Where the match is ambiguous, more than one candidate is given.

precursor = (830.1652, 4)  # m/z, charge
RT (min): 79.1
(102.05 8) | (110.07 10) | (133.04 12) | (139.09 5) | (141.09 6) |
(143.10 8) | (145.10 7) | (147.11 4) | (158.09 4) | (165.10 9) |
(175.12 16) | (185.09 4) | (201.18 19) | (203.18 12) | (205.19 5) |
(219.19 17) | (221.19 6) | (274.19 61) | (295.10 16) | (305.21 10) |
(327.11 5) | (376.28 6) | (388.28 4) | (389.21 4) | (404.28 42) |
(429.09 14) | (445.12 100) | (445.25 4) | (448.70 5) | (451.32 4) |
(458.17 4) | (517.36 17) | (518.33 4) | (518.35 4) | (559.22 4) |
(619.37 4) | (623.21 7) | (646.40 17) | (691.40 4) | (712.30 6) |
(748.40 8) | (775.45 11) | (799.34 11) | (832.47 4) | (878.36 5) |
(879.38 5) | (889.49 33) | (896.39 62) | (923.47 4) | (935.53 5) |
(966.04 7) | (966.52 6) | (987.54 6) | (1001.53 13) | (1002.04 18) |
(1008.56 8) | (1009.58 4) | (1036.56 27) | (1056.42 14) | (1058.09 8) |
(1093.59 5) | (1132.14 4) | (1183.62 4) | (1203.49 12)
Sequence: (itraq8)-VLEEGGFFEEK(itraq8)GAIFC(cam)PSC(cam)YDVR
How sure: secure
Not ruled out: n/a
Mods: an iTRAQ 8-plex tag on the N-terminus, an iTRAQ 8-plex tag on K11, carbamidomethylation on C16 and carbamidomethylation on C19
Chemical formula: C135[13C]14H225N35[15N]2O44S2
Monoisotopic mass: 3316.6358 Da
Explained intensity: 60%
Bonds covered: 18 of 22
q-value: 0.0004
Protein match: PDZ and LIM domain protein 7 (Pdlim7, Q9Z1Z9)
Location: 314-336
Observed mass: 3316.632 Da
Residues whose order the peaks leave open: E9-G12, C19-Y20
Explained peaks: y7+ (896.39), y2+ (274.19), b1+ (404.28), b6+ (889.49), b7+ (1036.56), b13++ M+1 (1002.04), b2+ (517.36), b3+ (646.40), y1+ (175.12), y8+ (1056.42), b13++ (1001.53), Imm-C(cam) (133.04), y9+ (1203.49), y6+ (799.34), b4+ (775.45), whole tag (305.21), a7+ (1008.56), Imm-E (102.05), internal EEK(itraq8)G (748.40), b14++ (1058.09), internal PSC(cam)YD (623.21), b12++ (966.04), y5+ (712.30), a1+ (376.28), y7++ (448.70), y7-NH3+ (879.38), y3+ (389.21), internal EEK(itraq8) (691.40), internal EK(itraq8)G (619.37), b8+ (1183.62), b5+ (832.47), internal PS (185.09), y1-NH3+ (158.09)

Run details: Taxon: Rattus rattus. Recorded for this sample: material: INS-1E insulinoma cells; strain: INS-1E. The peptides come from proteins digested with trypsin. How were the spectra acquired? On LTQ Orbitrap Velos, using HCD.